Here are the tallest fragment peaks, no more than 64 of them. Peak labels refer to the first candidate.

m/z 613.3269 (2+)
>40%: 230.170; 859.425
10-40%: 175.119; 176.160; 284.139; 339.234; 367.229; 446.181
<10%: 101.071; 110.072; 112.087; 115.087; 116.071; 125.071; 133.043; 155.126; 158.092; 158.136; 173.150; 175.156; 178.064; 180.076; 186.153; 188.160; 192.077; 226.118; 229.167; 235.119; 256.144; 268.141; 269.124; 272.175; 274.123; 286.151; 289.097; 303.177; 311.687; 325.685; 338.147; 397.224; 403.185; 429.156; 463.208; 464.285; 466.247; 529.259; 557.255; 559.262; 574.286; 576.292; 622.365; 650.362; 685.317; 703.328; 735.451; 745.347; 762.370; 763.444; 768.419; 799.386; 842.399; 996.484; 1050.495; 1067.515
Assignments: 175.119: y1 +R | 303.177: y2 +Q | 463.208: y3 +C[Carbamidomethyl] | 576.292: y4 +I | 762.370: y5 +W | 859.425: y6 +P | 367.229: b1 +[TMT6plex]-H | 464.285: b2 +P | 650.362: b3 +W | 763.444: b4 +I | 158.092: y1-NH3 | 286.151: y2-NH3 | 446.181: y3-NH3 | 559.262: y4-NH3 | 745.347: y5-NH3 | 842.399: y6-NH3 | 339.234: a1 | 622.365: a3 | 735.451: a4 | 256.144: internal PW-CO | 274.123: internal IC[Carbamidomethyl] | 284.139: internal PW | 289.097: internal C[Carbamidomethyl]Q | 397.224: internal PWI | 557.255: internal PWIC[Carbamidomethyl] | 685.317: internal PWIC[Carbamidomethyl]Q | 101.071: immonium Q | 110.072: immonium H | 112.087: immonium R-NH3 | 133.043: immonium C(cam) | 230.170: whole tag
Likeliest peptide: [TMT6plex]-HPWIC[Carbamidomethyl]QR (99%)
Modifications: a TMT 6/10/11-plex tag on the N-terminus and carbamidomethylation on C5
Theoretical neutral mass: 1224.6389 Da
Backbone bonds with an ion: 6 of 6
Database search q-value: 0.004
Protein: Calcium/calmodulin-dependent protein kinase type II subunit delta (CAMK2D, Q13557)
Position in protein: 269-275
Protein's organism: Homo sapiens
Residues the ladder does not order: none

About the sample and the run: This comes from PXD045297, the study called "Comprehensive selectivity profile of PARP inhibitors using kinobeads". Species of origin: Homo sapiens. Sample details: material: lysate mix of HEK293, K-562, HepG2 cells and placenta; method: kinobeads pull-down, TMT labelled. Cleaved with trypsin.